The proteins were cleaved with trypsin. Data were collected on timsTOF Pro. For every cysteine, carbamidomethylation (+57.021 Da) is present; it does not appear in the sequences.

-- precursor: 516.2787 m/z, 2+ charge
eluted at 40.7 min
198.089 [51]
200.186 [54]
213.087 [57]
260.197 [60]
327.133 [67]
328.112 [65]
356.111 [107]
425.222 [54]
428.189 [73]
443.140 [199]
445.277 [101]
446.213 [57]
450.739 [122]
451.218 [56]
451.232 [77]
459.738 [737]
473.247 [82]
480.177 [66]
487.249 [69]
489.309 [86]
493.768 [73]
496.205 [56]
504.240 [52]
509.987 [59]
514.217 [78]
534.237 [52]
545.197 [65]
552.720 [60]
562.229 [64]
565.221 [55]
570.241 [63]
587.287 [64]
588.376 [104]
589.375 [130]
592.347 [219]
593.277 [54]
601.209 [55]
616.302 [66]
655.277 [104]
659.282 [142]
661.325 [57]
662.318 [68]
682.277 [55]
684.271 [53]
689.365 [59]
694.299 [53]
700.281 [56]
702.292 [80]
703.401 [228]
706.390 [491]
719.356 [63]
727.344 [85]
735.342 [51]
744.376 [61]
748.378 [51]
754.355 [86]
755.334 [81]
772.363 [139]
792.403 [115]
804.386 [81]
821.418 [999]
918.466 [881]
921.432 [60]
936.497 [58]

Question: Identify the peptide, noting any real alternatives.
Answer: {"LPDNFGQLK": "99%"}

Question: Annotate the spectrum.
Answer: 821.418 (y7), 918.466 (y8), 459.738 (y8²⁺), 706.390 (y6), 592.347 (y5), 659.282 (internal PDNFGQ), 772.363 (b7), 445.277 (y4), 754.355 (b7-H2O), 804.386 (y7-NH3), 755.334 (b7-NH3), 327.133 (internal PDN), 587.287 (b5), 260.197 (y2), 689.365 (y6-NH3), 213.087 (internal PD)